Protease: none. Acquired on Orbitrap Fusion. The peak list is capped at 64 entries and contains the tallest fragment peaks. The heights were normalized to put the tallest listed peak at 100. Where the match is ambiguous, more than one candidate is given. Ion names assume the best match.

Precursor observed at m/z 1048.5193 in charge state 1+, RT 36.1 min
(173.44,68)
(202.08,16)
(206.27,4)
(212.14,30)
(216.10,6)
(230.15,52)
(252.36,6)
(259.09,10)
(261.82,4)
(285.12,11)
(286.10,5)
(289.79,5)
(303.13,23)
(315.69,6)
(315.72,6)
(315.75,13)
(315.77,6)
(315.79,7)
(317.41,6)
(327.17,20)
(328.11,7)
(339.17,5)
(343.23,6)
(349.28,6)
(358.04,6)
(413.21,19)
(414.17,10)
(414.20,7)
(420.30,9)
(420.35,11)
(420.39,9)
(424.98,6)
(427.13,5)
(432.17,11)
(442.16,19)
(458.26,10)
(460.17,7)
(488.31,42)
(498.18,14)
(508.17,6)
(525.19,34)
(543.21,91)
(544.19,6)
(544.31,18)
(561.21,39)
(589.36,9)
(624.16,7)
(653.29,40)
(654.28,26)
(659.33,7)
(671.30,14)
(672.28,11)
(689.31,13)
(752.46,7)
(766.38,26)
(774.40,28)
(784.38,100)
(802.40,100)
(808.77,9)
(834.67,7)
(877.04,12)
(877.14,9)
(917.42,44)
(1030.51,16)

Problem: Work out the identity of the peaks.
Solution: 784.38: b7-H2O | 802.40: b7 | 543.21: b5-H2O | 230.15: internal TK | 917.42: b8 | 488.31: y4 | 561.21: b5 | 212.14: internal TK-H2O | 774.40: a7 | 303.13: internal SNT | 442.16: b4-H2O | 202.08: internal SN | 1030.51: p-H2O | 671.30: b6-H2O | 689.31: b6 | 672.28: b6-NH3 | 432.17: a4 | 285.12: internal SNT-H2O | 259.09: b2 | 458.26: internal TKID | 589.36: y5 | 460.17: b4 | 544.19: b5-NH3 | 216.10: internal NT | 343.23: internal TKI

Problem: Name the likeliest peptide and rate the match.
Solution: EESNTKIDL
Confidence: 99%

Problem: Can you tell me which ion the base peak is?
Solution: Peak at m/z 784.38, assigned b7-H2O: the first 7 residues (EESNTKI), charge 1+ after loss of water.

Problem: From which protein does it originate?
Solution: Vigilin (HDLBP, Q00341), residues 609 to 617.

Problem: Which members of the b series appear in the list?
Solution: b2, b4, b5, b6, b7 and b8.

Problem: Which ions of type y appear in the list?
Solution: y4 and y5.